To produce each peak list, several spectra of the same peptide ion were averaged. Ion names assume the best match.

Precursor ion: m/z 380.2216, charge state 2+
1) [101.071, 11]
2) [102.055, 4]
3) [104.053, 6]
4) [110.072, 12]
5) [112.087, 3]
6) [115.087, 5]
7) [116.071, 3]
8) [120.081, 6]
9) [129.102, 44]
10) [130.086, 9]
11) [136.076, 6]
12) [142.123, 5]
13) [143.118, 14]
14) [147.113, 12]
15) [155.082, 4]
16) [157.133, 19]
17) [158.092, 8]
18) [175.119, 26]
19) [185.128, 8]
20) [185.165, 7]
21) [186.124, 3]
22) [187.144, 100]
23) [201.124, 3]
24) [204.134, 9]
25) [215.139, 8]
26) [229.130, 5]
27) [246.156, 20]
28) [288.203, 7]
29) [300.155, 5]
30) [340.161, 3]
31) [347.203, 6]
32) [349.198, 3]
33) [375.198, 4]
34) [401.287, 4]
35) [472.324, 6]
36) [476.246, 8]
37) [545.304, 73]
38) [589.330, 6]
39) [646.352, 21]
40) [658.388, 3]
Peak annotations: 175.119 -> y1, 246.156 -> y2, 375.198 -> y3, 545.304 -> y5, 658.388 -> y6, 215.139 -> b2, 158.092 -> y1-NH3, 229.130 -> y2-NH3, 187.144 -> a2, 300.155 -> int GIE, 102.055 -> Imm-E, 112.087 -> Imm-R-NH3
Proposed sequence: TIGIEAR, about even, 50% / IGLETAR, about even, 50%
Different peptides fit this precursor.

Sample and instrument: Source organism: Escherichia coli. Fragmentation method: HCD.